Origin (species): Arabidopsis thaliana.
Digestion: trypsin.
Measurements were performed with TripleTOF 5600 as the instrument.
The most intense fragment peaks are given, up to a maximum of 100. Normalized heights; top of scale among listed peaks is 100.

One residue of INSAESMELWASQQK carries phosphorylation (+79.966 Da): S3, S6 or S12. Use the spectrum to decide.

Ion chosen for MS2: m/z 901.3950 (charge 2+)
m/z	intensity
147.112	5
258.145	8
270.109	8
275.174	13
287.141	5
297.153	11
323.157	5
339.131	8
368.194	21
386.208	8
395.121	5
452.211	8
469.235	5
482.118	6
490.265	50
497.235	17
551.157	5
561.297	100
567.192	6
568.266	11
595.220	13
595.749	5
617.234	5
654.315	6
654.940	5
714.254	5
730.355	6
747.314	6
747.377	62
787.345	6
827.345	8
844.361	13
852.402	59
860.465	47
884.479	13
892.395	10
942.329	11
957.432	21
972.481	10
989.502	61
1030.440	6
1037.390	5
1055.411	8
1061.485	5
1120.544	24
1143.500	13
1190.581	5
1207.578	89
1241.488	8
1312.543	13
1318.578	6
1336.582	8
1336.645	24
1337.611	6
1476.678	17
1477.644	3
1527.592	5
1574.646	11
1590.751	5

The ion evidence from b5 at 595.220, y10 at 1207.578 and y11 at 1336.645 matches a modified S3 and not a modification on S6. There is a fit between y5 at 561.297, y6 at 747.377 and y10 at 1207.578 and S3, and none between y5 at 561.297, y6 at 747.377 and y10 at 1207.578 and S12. The modified site is S3, giving INS(ph)AESMELWASQQK.

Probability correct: 99%
Peak assignments: 147.112 -> y1, 258.145 -> y2-NH3, 275.174 -> y2, 297.153 -> b3-H3PO4, 368.194 -> b4-H3PO4, 386.208 -> y3-NH3, 490.265 -> y4, 497.235 -> b5-H3PO4, 561.297 -> y5, 595.220 -> b5, 730.355 -> y6-NH3, 747.377 -> y6, 844.361 -> b8-H3PO4, 852.402 -> precursor-H3PO4++, 860.465 -> y7, 892.395 -> precursor-H2O++, 942.329 -> b8, 957.432 -> b9-H3PO4, 972.481 -> y8-NH3, 989.502 -> y8, 1037.390 -> b9-H2O, 1055.411 -> b9, 1120.544 -> y9, 1143.500 -> b10-H3PO4, 1207.578 -> y10, 1241.488 -> b10, 1312.543 -> b11, 1336.645 -> y11, 1476.678 -> y13-H3PO4, 1527.592 -> b13, 1574.646 -> y13, 1590.751 -> y14-H3PO4